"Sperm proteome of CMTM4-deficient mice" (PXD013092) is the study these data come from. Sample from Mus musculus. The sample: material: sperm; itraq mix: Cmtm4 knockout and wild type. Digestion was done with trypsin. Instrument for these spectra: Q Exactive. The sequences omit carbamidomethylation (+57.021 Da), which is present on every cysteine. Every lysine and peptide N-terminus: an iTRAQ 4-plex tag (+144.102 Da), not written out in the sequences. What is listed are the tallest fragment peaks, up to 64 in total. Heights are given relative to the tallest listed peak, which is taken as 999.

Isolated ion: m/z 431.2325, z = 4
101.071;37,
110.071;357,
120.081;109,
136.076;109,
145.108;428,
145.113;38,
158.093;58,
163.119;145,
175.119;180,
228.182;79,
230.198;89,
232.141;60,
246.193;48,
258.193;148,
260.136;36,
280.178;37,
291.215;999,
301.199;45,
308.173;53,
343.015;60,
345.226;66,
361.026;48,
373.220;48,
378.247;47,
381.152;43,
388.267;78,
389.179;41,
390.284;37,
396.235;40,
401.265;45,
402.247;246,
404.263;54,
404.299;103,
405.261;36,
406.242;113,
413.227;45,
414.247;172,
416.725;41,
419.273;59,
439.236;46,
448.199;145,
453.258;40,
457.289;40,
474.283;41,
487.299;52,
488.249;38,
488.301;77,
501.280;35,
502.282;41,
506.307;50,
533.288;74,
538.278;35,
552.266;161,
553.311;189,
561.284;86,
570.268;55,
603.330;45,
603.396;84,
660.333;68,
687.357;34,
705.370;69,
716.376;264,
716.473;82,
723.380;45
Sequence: IFSGSSHQDLSQK - 50%; else LFSGSSHQDLSQK - 50%
The sequence fits with Ile and with Leu.
Peak identities under the best match: 101.071 = imm. Q, 110.071 = imm. H, 120.081 = imm. F, 145.108 = cleaved tag, 230.198 = a1, 258.193 = b1, 291.215 = y1, 381.152 = HQD internal, 401.265 = y2-H2O, 402.247 = y2-NH3, 405.261 = b2, 419.273 = y2, 474.283 = b3-H2O, 506.307 = y3, 552.266 = b9++, 705.370 = b6-H2O, 723.380 = b6